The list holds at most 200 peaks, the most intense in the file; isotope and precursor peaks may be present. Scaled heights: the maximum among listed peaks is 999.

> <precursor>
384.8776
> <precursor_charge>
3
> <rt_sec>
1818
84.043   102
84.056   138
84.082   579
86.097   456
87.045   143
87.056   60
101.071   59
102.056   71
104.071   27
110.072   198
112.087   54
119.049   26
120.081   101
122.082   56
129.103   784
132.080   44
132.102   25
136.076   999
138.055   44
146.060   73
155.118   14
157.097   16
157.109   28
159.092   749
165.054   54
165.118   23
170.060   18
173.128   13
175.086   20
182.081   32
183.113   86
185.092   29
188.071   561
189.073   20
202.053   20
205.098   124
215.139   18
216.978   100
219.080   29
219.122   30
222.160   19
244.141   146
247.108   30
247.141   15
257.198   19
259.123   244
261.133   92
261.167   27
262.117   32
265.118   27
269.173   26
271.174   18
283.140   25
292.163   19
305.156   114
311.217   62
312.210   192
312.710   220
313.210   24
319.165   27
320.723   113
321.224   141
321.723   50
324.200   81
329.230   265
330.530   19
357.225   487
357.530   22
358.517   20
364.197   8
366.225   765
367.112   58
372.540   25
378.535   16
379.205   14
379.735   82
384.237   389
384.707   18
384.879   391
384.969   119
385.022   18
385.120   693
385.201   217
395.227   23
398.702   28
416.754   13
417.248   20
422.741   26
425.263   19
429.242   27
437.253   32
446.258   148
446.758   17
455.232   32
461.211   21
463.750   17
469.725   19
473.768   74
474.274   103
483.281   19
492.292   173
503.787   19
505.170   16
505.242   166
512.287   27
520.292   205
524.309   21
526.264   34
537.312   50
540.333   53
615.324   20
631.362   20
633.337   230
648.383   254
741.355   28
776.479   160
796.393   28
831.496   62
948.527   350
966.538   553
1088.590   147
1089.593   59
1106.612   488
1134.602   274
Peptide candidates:
- RSIYKKDGW [0.80]
- RSLYKKDGW [0.20]
Precursor neutral mass: 1151.611 Da
Identified fragments for the leading candidate:
136.076  imm Y
159.092  imm W
84.082  imm K-NH3
357.225  b3
86.097  imm L/I
384.879  precursor(3+)
948.527  b8
329.230  a3
648.383  b5
633.337  y5
520.292  b4
492.292  a4
505.242  y4
776.479  b6
446.258  b7(2+)
244.141  b2
205.098  y1
379.735  b6-H2O(2+)
112.087  imm R-NH3
437.253  b7-H2O(2+)
262.117  y2
796.393  y6
398.702  y6(2+)
615.324  y5-H2O
631.362  b5-NH3
446.758  b7(2+) M+1
379.205  precursor-NH3(3+)

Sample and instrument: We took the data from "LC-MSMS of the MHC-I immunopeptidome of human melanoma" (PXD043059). The specimen is from Homo sapiens. Sample details: extract: MHC class I immunoprecipitated peptides. Undigested sample; no protease applied. Spectra were acquired on orbitrap.